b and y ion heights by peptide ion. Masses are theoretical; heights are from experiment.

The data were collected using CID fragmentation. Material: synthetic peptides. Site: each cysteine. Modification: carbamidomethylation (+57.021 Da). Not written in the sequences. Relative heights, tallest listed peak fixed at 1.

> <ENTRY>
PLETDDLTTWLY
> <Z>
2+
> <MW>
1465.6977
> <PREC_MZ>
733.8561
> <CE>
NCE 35
<295.165, 0.286> <y2+>
<481.245, 0.179> <y3+>
<556.261, 0.036> <b5+>
<582.292, 0.250> <y4+>
<671.288, 0.107> <b6+>
<683.340, 0.357> <y5+>
<784.372, 0.464> <b7+>
<885.420, 0.393> <b8+>
<986.468, 0.500> <b9+>
<1172.547, 1.000> <b10+>
<1285.631, 0.321> <b11+>

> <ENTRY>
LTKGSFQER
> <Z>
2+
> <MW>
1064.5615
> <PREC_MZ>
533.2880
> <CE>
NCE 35
<175.119, 0.020> <y1+>
<215.139, 0.030> <b2+>
<304.162, 0.020> <y2+>
<343.234, 0.030> <b3+>
<400.255, 0.030> <b4+>
<426.222, 1.000> <y7++>
<432.220, 0.030> <y3+>
<476.746, 0.350> <y8++>
<487.287, 0.020> <b5+>
<579.289, 0.070> <y4+>
<666.321, 0.120> <y5+>
<723.342, 0.850> <y6+>
<851.437, 0.150> <y7+>
<891.457, 0.020> <b8+>
<952.485, 0.010> <y8+>

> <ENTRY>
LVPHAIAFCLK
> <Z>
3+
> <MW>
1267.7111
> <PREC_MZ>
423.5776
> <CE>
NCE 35
<213.160, 0.371> <b2+>
<316.200, 0.014> <b6++>
<528.787, 1.000> <y9++>
<578.321, 0.029> <y10++>
<638.333, 0.029> <y5+>
<822.454, 0.014> <y7+>

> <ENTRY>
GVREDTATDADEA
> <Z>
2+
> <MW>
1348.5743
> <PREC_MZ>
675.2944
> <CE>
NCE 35
<313.198, 0.010> <b3+>
<334.124, 0.020> <y3+>
<405.162, 0.030> <y4+>
<442.241, 0.020> <b4+>
<473.217, 0.010> <b9++>
<508.736, 0.060> <b10++>
<520.189, 0.070> <y5+>
<557.268, 0.080> <b5+>
<566.249, 0.170> <b11++>
<597.249, 0.030> <y11++>
<621.236, 0.340> <y6+>
<630.771, 1.000> <b12++>
<646.784, 0.010> <y12++>
<658.315, 0.130> <b6+>
<692.273, 0.030> <y7+>
<729.353, 0.120> <b7+>
<793.321, 0.020> <y8+>
<830.400, 0.130> <b8+>
<945.427, 0.100> <b9+>
<1016.464, 0.190> <b10+>
<1037.391, 0.020> <y10+>
<1131.491, 0.150> <b11+>
<1193.492, 0.010> <y11+>

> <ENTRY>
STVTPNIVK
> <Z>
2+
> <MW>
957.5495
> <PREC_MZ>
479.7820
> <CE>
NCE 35
<189.087, 0.277> <b2+>
<246.181, 0.064> <y2+>
<288.155, 0.064> <b3+>
<385.742, 0.192> <y7++>
<389.203, 0.213> <b4+>
<436.266, 0.043> <y8++>
<570.361, 0.511> <y5+>
<671.409, 0.894> <y6+>
<713.383, 0.043> <b7+>
<770.477, 1.000> <y7+>
<812.451, 0.043> <b8+>

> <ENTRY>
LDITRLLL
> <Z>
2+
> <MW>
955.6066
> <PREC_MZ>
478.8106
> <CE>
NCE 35
<229.118, 0.200> <b2+>
<245.186, 0.120> <y2+>
<342.202, 0.080> <b3+>
<356.721, 0.140> <b6++>
<358.270, 0.040> <y3+>
<364.755, 0.120> <y6++>
<413.263, 1.000> <b7++>
<422.269, 0.050> <y7++>
<443.250, 0.050> <b4+>
<514.371, 0.080> <y4+>
<599.351, 0.090> <b5+>
<615.419, 0.300> <y5+>
<712.435, 0.380> <b6+>
<728.503, 0.430> <y6+>
<825.519, 0.600> <b7+>
<843.530, 0.070> <y7+>

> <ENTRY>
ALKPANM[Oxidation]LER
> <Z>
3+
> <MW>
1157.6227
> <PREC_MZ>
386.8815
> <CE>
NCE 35
<157.115, 0.230> <b3++>
<175.119, 0.080> <y1+>
<185.128, 0.200> <b2+>
<282.644, 0.070> <y4++>
<298.182, 0.020> <b6++>
<304.162, 0.120> <y2+>
<313.223, 0.030> <b3+>
<339.666, 0.050> <y5++>
<371.699, 0.140> <b7++>
<375.184, 0.120> <y6++>
<417.246, 0.190> <y3+>
<423.711, 0.110> <y7++>
<428.241, 0.040> <b8++>
<481.313, 0.020> <b5+>
<487.758, 1.000> <y8++>
<492.763, 0.020> <b9++>
<544.300, 0.130> <y9++>
<564.281, 0.030> <y4+>
<595.356, 0.040> <b6+>
<742.392, 0.010> <b7+>

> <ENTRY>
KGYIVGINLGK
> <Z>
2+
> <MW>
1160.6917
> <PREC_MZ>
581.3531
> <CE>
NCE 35
<186.124, 0.050> <b2+>
<204.134, 0.110> <y2+>
<317.218, 0.070> <y3+>
<349.187, 0.070> <b3+>
<431.261, 0.200> <y4+>
<462.271, 0.290> <b4+>
<479.790, 0.020> <b9++>
<508.300, 0.010> <b10++>
<544.345, 0.120> <y5+>
<561.340, 0.340> <b5+>
<601.367, 0.710> <y6+>
<618.361, 0.050> <b6+>
<700.435, 0.760> <y7+>
<731.445, 0.190> <b7+>
<813.519, 0.310> <y8+>
<845.488, 0.150> <b8+>
<958.572, 0.250> <b9+>
<976.583, 0.220> <y9+>
<1015.594, 0.200> <b10+>
<1033.604, 1.000> <y10+>

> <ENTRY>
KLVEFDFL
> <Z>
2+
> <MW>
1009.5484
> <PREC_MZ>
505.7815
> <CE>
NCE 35
<242.186, 0.060> <b2+>
<279.170, 0.250> <y2+>
<341.255, 0.280> <b3+>
<394.197, 0.120> <y3+>
<440.234, 0.150> <b7++>
<470.297, 0.360> <b4+>
<541.266, 0.230> <y4+>
<617.366, 0.290> <b5+>
<670.308, 0.230> <y5+>
<732.393, 0.320> <b6+>
<769.377, 0.050> <y6+>
<879.461, 1.000> <b7+>

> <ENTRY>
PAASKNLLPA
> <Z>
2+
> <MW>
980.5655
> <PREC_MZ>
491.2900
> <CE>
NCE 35
<169.097, 0.030> <b2+>
<187.108, 0.540> <y2+>
<240.134, 0.020> <b3+>
<300.192, 0.030> <y3+>
<327.166, 0.010> <b4+>
<398.240, 0.050> <b8++>
<413.276, 0.030> <y4+>
<446.766, 0.100> <b9++>
<455.261, 0.040> <b5+>
<655.414, 0.010> <y6+>
<682.388, 0.040> <b7+>
<742.446, 0.020> <y7+>
<795.472, 1.000> <b8+>
<813.483, 0.110> <y8+>
<884.520, 0.010> <y9+>

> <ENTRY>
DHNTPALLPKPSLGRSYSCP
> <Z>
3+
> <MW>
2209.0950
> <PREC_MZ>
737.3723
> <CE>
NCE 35
<253.093, 0.130> <b2+>
<276.101, 0.050> <y2+>
<363.133, 0.020> <y3+>
<367.136, 0.050> <b3+>
<413.679, 0.010> <y7++>
<431.725, 0.020> <b8++>
<468.184, 0.120> <b4+>
<470.221, 0.020> <y8++>
<480.251, 0.030> <b9++>
<513.737, 0.040> <y9++>
<526.197, 0.040> <y4+>
<544.298, 0.030> <b10++>
<562.264, 0.110> <y10++>
<565.237, 0.020> <b5+>
<592.825, 0.030> <b11++>
<613.229, 0.110> <y5+>
<626.311, 0.120> <y11++>
<636.274, 0.070> <b6+>
<674.838, 0.330> <y12++>
<692.883, 0.290> <b13++>
<721.394, 0.080> <b14++>
<749.358, 0.070> <b7+>
<769.330, 0.020> <y6+>
<787.922, 0.040> <y14++>
<799.444, 0.050> <b15++>
<823.440, 0.060> <y15++>
<826.351, 0.100> <y7+>
<842.960, 0.050> <b16++>
<862.442, 0.300> <b8+>
<871.967, 0.900> <y16++>
<922.490, 0.540> <y17++>
<924.492, 0.050> <b17++>
<939.435, 0.060> <y8+>
<959.495, 0.050> <b9+>
<968.008, 0.020> <b18++>
<979.512, 1.000> <y18++>
<1026.467, 0.080> <y9+>
<1048.041, 0.130> <y19++>
<1087.589, 0.040> <b10+>
<1123.520, 0.520> <y10+>
<1251.615, 0.020> <y11+>
<1271.674, 0.010> <b12+>
<1348.668, 0.090> <y12+>
<1461.752, 0.010> <y13+>

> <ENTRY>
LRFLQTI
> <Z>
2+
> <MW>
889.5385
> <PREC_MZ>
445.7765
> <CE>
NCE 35
<132.102, 0.070> <y1+>
<233.150, 0.470> <y2+>
<270.192, 0.140> <b2+>
<329.705, 0.030> <b5++>
<361.208, 0.160> <y3+>
<380.229, 0.300> <b6++>
<389.235, 0.450> <y6++>
<417.261, 1.000> <b3+>
<474.292, 0.020> <y4+>
<530.345, 0.250> <b4+>
<621.361, 0.150> <y5+>
<658.404, 0.680> <b5+>
<759.451, 0.440> <b6+>
<777.462, 0.030> <y6+>